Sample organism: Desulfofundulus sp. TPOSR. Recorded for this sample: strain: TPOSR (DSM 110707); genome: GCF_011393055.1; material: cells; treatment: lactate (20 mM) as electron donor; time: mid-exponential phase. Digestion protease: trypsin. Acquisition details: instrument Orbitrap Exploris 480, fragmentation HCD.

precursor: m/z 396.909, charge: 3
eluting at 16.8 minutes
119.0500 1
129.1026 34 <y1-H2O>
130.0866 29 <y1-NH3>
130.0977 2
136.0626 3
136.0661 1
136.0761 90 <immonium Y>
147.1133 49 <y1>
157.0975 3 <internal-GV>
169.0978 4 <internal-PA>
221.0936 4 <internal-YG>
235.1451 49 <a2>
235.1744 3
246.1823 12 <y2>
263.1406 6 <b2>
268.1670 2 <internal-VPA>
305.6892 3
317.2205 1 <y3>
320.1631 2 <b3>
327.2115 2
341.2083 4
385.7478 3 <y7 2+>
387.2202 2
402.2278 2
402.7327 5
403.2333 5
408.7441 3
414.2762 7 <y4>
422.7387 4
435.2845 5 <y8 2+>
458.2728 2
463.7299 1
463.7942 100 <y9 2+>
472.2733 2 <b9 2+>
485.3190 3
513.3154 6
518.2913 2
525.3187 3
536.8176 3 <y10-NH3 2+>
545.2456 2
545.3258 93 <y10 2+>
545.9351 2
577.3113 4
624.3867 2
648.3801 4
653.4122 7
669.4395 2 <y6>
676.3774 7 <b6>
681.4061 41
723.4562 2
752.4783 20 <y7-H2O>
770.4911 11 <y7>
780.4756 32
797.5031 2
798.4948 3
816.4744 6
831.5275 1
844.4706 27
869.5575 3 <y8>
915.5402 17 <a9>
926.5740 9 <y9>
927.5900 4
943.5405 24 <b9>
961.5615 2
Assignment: VYGVTRVPAVK
Confidence in the match: very high, 99%
PTMs: none | Molecular formula: C55H93N15O14 | Theoretical neutral mass: 1187.7026 Da | Bond coverage: 10 of 10 | Observed mass: 1187.705 Da